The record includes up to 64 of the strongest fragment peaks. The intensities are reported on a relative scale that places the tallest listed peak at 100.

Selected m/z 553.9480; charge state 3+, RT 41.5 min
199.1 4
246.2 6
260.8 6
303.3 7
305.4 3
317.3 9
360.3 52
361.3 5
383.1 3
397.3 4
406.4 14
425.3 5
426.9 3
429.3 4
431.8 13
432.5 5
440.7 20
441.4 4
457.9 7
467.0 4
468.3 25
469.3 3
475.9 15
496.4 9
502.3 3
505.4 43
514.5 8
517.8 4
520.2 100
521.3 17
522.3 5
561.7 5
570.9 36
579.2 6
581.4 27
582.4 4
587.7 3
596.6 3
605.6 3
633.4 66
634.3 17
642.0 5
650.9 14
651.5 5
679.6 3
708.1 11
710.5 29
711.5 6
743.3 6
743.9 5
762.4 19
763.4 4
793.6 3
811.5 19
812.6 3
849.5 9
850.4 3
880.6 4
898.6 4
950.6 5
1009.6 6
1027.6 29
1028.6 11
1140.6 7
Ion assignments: y2 (246.2), y5++ (260.8), y3 (303.3), y6++ (317.3), y4 (360.3), y4 isotope (361.3), b4++ (406.4), y8++ (425.3), b1 (468.3), b1 isotope (469.3), y9++ (475.9), y5-H2O (502.3), b6-H2O++ (505.4), b6++ (514.5), y5 (520.2), y5 isotope (521.3), b7++ (570.9), b2 (581.4), b2 isotope (582.4), y6 (633.4), y6 isotope (634.3), b8++ (650.9), b9++ (679.6), b10++ (708.1), b3 (710.5), b3 isotope (711.5), y7 (762.4), y7 isotope (763.4), b4-H2O (793.6), b4 (811.5), b4 isotope (812.6), y8 (849.5), y8 isotope (850.4), b5-H2O (880.6), b5 (898.6), y9 (950.6), b6-H2O (1009.6), b6 (1027.6), b6 isotope (1028.6), b7 (1140.6)
Plausible peptides:
1. [iTRAQ8plex]-YIETSELC[Carbamidomethyl]GGAR (confidence 0.99)
Chemical formula: C63[13C]7H114N19[15N]O24S; Calculated monoisotopic mass: 1658.8241 Da; Error: -1.1 ppm; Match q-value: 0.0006; Protein: Dynamin-1-like protein (Dnm1l, O35303); Observed mass: 1658.822 Da; Stretches of unproven order: A11-R12

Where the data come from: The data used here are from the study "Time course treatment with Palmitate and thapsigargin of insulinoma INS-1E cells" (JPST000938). Species: Rattus rattus. Experimental condition: material: INS-1E insulinoma cells; strain: INS-1E. Peptides were generated by digestion with trypsin. Fragmentation: CID; instrument: LTQ Orbitrap Velos. Fragment tolerance: 0.5 m/z.